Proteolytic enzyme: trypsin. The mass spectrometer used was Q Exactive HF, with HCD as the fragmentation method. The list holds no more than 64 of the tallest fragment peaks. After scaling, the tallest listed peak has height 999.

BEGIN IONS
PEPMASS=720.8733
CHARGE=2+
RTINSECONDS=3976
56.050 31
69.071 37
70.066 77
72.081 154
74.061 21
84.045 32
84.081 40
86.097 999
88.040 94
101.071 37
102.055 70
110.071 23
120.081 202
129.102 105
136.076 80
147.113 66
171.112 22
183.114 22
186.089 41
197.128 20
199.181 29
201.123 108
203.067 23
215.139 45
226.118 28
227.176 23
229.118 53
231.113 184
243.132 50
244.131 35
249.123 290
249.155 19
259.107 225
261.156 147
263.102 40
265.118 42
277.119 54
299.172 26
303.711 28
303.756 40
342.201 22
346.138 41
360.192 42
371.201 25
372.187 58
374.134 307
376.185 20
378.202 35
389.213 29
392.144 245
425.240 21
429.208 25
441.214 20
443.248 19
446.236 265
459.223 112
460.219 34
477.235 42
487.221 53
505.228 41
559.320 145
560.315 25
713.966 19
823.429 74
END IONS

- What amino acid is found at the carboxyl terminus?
  K (lysine).

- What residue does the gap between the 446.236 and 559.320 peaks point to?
  It works out to 113.084, which fits leucine or isoleucine (L/I) (residue mass 113.084).

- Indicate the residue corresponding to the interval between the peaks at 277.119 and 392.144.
  The gap is 115.025, which matches aspartate (D), residue mass 115.027.

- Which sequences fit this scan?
  EFDILTYLGQNK - confident

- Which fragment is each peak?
  imm. L/I 86.097, b3-H2O 374.134, a2 249.123, y4 446.236, b3 392.144, b2-H2O 259.107, imm. F 120.081, y2 261.156, y5 559.320, int(DI-CO) 201.123, y1-H2O 129.102, imm. D 88.040, imm. Y 136.076, y7 823.429, a1 102.055, y1 147.113, y3-NH3 372.187, b2 277.119, b4-H2O 487.221, int(DI) 229.118, int(LT) 215.139, int(TY) 265.118, int(LTY-H2O) 360.192, a4 477.235, int(GQ) 186.089, b4 505.228, imm. K-NH3 84.081, int(FD) 263.102, imm. Q 101.071, y2-NH3 244.131, int(LTY) 378.202, imm. E-H2O 84.045, int(IL-CO) 199.181, y3 389.213, int(LGQ) 299.172, y4-NH3 429.208, y3-H2O 371.201, int(IL) 227.176, int(LG) 171.112, int(DIL) 342.201, imm. T 74.061, int(FDI) 376.185, int(LT-H2O) 197.128, int(DILT) 443.248

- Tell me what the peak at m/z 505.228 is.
  Peak m/z 505.228 -> b4: the first 4 residues (EFDI), charge 1+.

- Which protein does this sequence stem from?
  OmpR family (R53137_KAKDMLNK_00769, A0ABN9YR67), residues 158 to 169; it is shared, with other genes numbering 1.

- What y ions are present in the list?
  y1, y2, y3, y4, y5 and y7.

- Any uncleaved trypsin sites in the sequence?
  The peptide contains none.